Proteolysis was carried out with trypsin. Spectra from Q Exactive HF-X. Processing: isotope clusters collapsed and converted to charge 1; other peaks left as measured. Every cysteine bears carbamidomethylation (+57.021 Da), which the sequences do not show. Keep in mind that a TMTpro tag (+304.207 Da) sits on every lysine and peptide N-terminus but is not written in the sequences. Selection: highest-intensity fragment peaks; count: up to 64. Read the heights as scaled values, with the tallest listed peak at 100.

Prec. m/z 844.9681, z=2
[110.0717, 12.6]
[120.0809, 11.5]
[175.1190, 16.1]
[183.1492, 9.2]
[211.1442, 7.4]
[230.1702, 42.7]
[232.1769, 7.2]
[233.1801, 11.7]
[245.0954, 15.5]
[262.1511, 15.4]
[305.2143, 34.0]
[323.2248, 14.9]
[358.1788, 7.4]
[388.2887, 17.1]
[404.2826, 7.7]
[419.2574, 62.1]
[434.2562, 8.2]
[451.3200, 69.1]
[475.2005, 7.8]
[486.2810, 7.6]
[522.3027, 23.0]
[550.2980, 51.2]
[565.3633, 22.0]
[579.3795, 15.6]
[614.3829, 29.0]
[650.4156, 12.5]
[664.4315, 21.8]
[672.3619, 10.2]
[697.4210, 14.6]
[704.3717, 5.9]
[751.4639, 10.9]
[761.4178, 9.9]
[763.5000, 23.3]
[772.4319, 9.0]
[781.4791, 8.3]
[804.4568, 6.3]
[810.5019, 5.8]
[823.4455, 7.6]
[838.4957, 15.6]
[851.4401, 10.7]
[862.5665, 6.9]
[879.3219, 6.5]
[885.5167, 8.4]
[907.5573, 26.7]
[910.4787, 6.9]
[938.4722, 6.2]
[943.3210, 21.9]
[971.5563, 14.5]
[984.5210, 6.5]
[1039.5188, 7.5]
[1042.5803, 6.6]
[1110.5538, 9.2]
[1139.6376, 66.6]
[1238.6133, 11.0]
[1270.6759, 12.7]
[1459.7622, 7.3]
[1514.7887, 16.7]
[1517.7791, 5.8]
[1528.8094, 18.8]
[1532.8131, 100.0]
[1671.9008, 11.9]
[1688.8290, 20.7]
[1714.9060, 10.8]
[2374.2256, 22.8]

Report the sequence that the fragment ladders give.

The precursor at m/z 844.9681, charge 2+, has a neutral mass of 1687.922 Da.

Stepping through the y ions from the C-terminus, beginning from water plus a proton (19.018):
y1 451.3200: +432.3022 = K(+304.21)
y2 579.3795: +128.0595 = Q
y3 650.4156: +71.0361 = A
y4 751.4639: +101.0483 = T
y5 838.4957: +87.0318 = S
y7 1042.5803: +204.0846 = possibly F + G (order not shown)
y8 1139.6376: +97.0573 = P
y9 1270.6759: +131.0383 = M
End of the y ladder to MH+: 418.25 = N with the terminal +304.21

b ions: N-terminus first, starting mass one proton (1.007):
b1 419.2574: +418.2501 = N with the terminal +304.21
b2 550.2980: +131.0406 = M
b4 704.3717: +154.0737 = possibly G + P (order not shown)
b5 851.4401: +147.0684 = F
b6 938.4722: +87.0321 = S
b7 1039.5188: +101.0466 = T
b8 1110.5538: +71.0350 = A
b9 1238.6133: +128.0595 = Q
MH+ less water exceeds the last b ion by 432.31, corresponding to K(+304.21)

Between the cleavages of b 704.3717 and y 1042.5803, by the precursor mass: 57.02 = G

Peptide matched to the spectrum: NMPGFSTAQK, computed mass 1687.921 Da.

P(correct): 99%
Identified fragments:
- y1, 451.3200
- y2, 579.3795
- y3, 650.4156
- y4, 751.4639
- y5, 838.4957
- y7, 1042.5803
- y8, 1139.6376
- y9, 1270.6759
- b1, 419.2574
- b2, 550.2980
- b4, 704.3717
- b5, 851.4401
- b6, 938.4722
- b7, 1039.5188
- b8, 1110.5538
- b9, 1238.6133
- a2, 522.3027
- a5, 823.4455
- a6, 910.4787
- imm F, 120.0809
- tag ion, 305.2143